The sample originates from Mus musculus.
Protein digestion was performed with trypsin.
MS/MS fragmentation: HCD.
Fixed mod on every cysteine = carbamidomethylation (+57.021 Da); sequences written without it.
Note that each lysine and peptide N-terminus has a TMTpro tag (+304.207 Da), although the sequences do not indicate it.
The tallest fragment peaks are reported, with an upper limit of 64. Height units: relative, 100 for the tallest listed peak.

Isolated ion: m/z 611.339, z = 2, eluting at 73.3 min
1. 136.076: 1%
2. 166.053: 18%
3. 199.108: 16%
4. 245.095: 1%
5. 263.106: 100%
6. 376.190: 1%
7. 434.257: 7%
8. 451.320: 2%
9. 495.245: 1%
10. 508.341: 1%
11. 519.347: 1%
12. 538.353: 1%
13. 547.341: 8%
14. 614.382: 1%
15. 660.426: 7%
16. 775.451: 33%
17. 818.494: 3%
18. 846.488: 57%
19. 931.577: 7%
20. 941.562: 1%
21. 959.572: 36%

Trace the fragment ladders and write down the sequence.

The precursor at m/z 611.339, charge 2+, has a neutral mass of 1220.663 Da.

y series, read from the C-terminus, starting from water plus a proton (19.018):
y1 166.053: +147.035 = M(+15.99)
y2 263.106: +97.053 = P
y3 376.190: +113.084 = L/I
Taking the last y ion from MH+ leaves 845.48 = a gap, not read here

b series (read from the N-terminus; start 1.007, a proton):
b1 434.257: +433.250 = E with the terminal +304.21
b2 547.341: +113.084 = L/I
b3 660.426: +113.085 = L/I
b4 775.451: +115.025 = D
b5 846.488: +71.037 = A
b6 959.572: +113.084 = L/I
Interval from the last b ion to the full peptide (MH+ less H2O): 244.09 = a gap (could be D + E, or M(+15.99) + P, in either order)

Record: peptide ELLDALPM(ox), matched; mass 1220.665 Da, calculated. Caveat: nothing in these steps tells L from I.

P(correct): 99%
Annotation:
mz,ion
166.053,y1
199.108,y2-CH4SO
245.095,y2-H2O
263.106,y2
376.190,y3
434.257,b1
519.347,a2
547.341,b2
660.426,b3
775.451,b4
818.494,a5
846.488,b5
931.577,a6
941.562,b6-H2O
959.572,b6